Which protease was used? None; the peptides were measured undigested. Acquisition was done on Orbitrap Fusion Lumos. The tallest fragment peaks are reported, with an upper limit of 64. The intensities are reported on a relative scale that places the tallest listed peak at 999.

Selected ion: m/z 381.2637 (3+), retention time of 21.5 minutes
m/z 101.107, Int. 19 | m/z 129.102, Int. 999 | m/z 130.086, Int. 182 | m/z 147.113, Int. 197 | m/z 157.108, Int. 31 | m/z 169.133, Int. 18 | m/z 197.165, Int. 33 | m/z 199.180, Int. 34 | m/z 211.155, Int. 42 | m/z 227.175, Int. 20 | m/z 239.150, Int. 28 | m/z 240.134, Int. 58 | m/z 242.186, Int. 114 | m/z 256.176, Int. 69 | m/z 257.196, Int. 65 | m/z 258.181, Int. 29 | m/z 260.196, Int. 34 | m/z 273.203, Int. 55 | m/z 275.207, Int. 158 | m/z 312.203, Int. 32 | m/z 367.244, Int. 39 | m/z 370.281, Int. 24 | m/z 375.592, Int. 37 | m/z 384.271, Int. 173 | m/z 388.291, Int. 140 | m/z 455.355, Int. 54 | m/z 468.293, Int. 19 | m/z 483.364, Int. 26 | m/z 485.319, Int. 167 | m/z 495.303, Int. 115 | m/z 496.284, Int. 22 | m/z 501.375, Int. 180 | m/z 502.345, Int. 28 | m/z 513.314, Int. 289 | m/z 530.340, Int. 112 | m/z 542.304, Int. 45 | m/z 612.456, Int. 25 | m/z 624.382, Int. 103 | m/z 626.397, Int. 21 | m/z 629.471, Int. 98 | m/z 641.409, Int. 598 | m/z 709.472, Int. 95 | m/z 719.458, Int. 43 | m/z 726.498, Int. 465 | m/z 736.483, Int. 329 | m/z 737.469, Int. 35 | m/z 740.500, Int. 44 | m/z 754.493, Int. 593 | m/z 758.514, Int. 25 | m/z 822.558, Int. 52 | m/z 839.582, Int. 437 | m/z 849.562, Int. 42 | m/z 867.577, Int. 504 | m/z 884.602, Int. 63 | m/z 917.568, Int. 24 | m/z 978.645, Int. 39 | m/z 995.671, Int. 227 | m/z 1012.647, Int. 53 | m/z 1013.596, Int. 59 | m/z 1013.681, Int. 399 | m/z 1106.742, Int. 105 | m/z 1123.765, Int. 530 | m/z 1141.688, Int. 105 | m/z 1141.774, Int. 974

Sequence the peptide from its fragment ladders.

Precursor record: m/z 381.2637 | charge 3+ | neutral mass 1140.769 Da.

From the C-terminus, the y series, with water plus one proton (19.018) as its origin:
y1 147.113: +128.095 = K
y2 275.207: +128.094 = K
y3 388.291: +113.084 = L/I
y4 501.375: +113.084 = L/I
y5 629.471: +128.096 = K
y6 758.514: +129.043 = E
Step from the last y ion to MH+: 383.26 = residues not identified by this step

With a proton (1.007) as the starting point, the b ladder from the N-terminus reads:
b2 256.176: +255.169 = tentatively R + V, order unknown
b3 384.271: +128.095 = K
b4 513.314: +129.043 = E
b5 641.409: +128.095 = K
b6 754.493: +113.084 = L/I
b7 867.577: +113.084 = L/I
b8 995.671: +128.094 = K
From the last b ion to the whole peptide (MH+ - H2O): 128.09 = K

These steps get as far as [255.169]KEKLLKK, leaving the gaps open. L stands for leucine or isoleucine, which have the same mass.

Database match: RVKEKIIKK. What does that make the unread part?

Gap 255.169 -> RV (255.170)
Whole peptide: calculated 1140.771 Da, measured 1140.769.

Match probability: 99%
Labelled peaks: [(129.102, "y1-H2O"), (1141.774, "parent"), (641.409, "b5"), (754.493, "b6"), (867.577, "b7"), (726.498, "a6"), (839.582, "a7"), (736.483, "b6-H2O"), (513.314, "b4"), (995.671, "b8"), (147.113, "y1"), (130.086, "y1-NH3"), (501.375, "y4"), (384.271, "b3"), (485.319, "a4"), (275.207, "y2"), (388.291, "y3"), (495.303, "b4-H2O"), (242.186, "int KI"), (624.382, "b5-NH3"), (629.471, "y5"), (256.176, "b2"), (257.196, "y2-H2O"), (740.500, "y6-H2O"), (849.562, "b7-H2O"), (367.244, "b3-NH3"), (978.645, "b8-NH3"), (375.592, "parent-NH3+++"), (737.469, "b6-NH3"), (199.180, "int II-CO"), (312.203, "b5-H2O++"), (258.181, "y2-NH3"), (239.150, "b2-NH3"), (483.364, "y4-H2O"), (758.514, "y6"), (370.281, "y3-H2O"), (496.284, "b4-NH3"), (227.175, "int II"), (101.107, "K immonium")]